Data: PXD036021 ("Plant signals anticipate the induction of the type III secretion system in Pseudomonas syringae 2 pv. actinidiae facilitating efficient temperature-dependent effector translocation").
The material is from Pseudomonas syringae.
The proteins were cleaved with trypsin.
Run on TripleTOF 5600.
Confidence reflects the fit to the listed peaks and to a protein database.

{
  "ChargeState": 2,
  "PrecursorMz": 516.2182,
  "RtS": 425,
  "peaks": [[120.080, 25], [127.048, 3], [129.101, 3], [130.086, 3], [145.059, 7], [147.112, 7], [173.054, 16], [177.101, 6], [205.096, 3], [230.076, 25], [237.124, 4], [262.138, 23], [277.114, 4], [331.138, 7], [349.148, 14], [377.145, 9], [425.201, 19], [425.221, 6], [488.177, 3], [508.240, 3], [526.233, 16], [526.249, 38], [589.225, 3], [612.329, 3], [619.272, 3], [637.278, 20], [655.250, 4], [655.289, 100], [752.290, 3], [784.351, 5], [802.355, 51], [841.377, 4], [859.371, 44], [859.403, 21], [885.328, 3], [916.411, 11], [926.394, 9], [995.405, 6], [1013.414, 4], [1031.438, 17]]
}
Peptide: DGGFETYDK
Probability correct: 0.99
Molecular formula: C45H62N10O18 | Calculated mass: 1030.4244 Da | From protein: Iron uptake system component EfeM (efeM, Q4ZR20) | Position in protein: 247-255 | Organism: Pseudomonas syringae | Neutral mass: 1030.422 Da
Fragment assignments: 147.112 is y1, 262.138 is y2, 425.201 is y3, 526.249 is y4, 655.289 is y5, 802.355 is y6, 859.371 is y7, 916.411 is y8, 173.054 is b2, 230.076 is b3, 377.145 is b4, 885.328 is b8, 129.101 is y1-18, 130.086 is y1-17, 508.240 is y4-18, 637.278 is y5-18, 784.351 is y6-18, 841.377 is y7-18, 488.177 is b5-18, 589.225 is b6-18, 752.290 is b7-18, 145.059 is a2, 349.148 is a4, 177.101 is GF-28 internal, 205.096 is GF internal, 120.080 is F immonium